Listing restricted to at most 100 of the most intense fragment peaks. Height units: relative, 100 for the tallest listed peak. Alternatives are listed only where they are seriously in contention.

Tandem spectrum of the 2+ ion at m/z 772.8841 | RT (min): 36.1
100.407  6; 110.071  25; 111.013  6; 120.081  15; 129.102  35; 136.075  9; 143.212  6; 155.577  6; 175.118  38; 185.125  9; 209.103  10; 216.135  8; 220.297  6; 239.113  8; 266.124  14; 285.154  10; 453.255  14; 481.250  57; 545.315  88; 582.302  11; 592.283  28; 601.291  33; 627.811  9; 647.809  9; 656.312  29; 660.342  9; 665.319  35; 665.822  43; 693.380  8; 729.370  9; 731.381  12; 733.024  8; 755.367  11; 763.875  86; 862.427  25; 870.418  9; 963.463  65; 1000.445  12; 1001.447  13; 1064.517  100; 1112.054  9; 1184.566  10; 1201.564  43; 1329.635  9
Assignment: SKGAHTTMADALWR - confident, 99%
Modifications: none | Formula: C66H105N21O20S | Calculated monoisotopic mass: 1543.7565 Da | Precursor error: -1.9 ppm | Share of listed intensity explained: 84% | Backbone bonds with an ion: 11 of 13 | Measured neutral mass: 1543.754 Da | Stretches of unproven order: G3-A4, A11-L12
Labelled peaks: 1064.517: y9, 545.315: y4, 763.875: precursor-H2O++, 963.463: y8, 481.250: b5, 1201.564: y10, 665.822: y12++ 13C, 175.118: y1, 665.319: y12++, 601.291: y10++, 656.312: y12-H2O++, 592.283: y10-H2O++, 110.071: H immonium, 862.427: y7, 453.255: a5, 266.124: int(GAH), 1001.447: b10 13C, 731.381: y6, 1000.445: b10, 582.302: b6, 209.103: int(AH), 1184.566: b12, 1329.635: y12, 660.342: y5, 729.370: y13++, 627.811: y11-H2O++, 239.113: int(HT), 216.135: b2

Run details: Sample source (organism): Homo sapiens. The sample: extract: whole proteome; method: triplex SILAC (light/medium/heavy), basic reversed-phase fractionation, Q Exactive; silac mix: light lenalidomide 1 uM, medium lenalidomide 10 uM, heavy DMSO; fraction: 10. The protein sample was treated with trypsin for digestion. Ion dissociation was performed by HCD.